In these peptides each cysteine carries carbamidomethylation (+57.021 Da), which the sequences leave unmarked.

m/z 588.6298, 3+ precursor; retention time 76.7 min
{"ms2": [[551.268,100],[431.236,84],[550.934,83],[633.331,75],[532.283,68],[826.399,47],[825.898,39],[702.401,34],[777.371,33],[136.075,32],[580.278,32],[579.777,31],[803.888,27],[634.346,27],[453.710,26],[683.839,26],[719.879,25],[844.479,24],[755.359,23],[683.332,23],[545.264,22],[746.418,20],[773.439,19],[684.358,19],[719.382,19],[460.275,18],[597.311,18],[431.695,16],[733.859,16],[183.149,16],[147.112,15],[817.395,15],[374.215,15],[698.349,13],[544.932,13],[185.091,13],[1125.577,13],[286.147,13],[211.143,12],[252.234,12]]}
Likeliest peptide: IPSTPGSLEAALEALEK, carrying a calcium ion in place of two protons (+37.947 Da) at an undetermined site
Reliability: highly likely
Protein's organism: Synechocystis sp.
Interpreted peaks:
y1+: 147.11
a2+: 183.15
b2+: 211.14
y4+: 460.28
y16+++: 550.93
y16+++ isotope: 551.27
y13++: 683.33
y13++ isotope: 683.84
y6+: 702.40
y14++: 733.86
y7+: 773.44
y15++: 777.37
y16++: 825.90
y16++ isotope: 826.40
y8+: 844.48

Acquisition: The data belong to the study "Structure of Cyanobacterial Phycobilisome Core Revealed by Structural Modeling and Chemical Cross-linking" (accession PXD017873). The sample was sourced from Synechocystis sp. PCC 6803 substr. GT-S. Phycobilisome core was cross-linked with BS3-H12/D12 (10-, 50- or 100-fold excess), quenched with Tris, desalted and acetone precipitated. It was reduced with TCEP, alkylated with iodoacetamide and digested with Lys-C and trypsin, then analysed by LC-MS/MS on a Q Exactive HF. Sample details: treatment: BS3 chemical cross-linking. The digesting enzyme was trypsin. The experiment used Q Exactive HF as its mass spectrometer.